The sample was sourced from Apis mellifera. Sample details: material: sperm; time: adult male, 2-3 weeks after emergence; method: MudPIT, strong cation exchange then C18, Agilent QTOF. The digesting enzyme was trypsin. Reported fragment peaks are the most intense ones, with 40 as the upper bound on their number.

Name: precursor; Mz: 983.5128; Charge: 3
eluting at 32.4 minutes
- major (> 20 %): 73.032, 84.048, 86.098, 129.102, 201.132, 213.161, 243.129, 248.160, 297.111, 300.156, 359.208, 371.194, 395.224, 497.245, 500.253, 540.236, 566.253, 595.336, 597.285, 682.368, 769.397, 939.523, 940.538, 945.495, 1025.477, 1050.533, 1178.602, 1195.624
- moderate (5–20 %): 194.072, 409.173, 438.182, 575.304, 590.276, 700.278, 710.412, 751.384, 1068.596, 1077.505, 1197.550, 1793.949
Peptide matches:
1. VLEANSLEDAIAINNSVQQGLSSSLFTK (probable)
Molecular formula: C127H210N34O46 | Mass error: +0.9 ppm | Explained intensity: 65% | Backbone bonds with an ion: 9 of 27 | Protein: aldehyde dehydrogenase (NAD(+)) (411140, A0A7M7R8K7) | Position in protein: 423-450 | Measured neutral mass: 2947.517 Da | Peptide ends: one end was not made by the enzyme
Peak assignments:
86.098 → imm(L/I)
129.102 → y1-H2O
213.161 → b2
243.129 → int(LE)
248.160 → y2
300.156 → int(DAI)
371.194 → int(DAIA)
395.224 → y3
595.336 → y5
597.285 → b6-NH3
682.368 → y6
751.384 → y7-H2O
769.397 → y7
939.523 → y9
940.538 → y9 isotope
945.495 → y18-NH3++
1025.477 → b10-NH3
1050.533 → y10-NH3
1178.602 → y11-NH3
1195.624 → y11
1793.949 → y17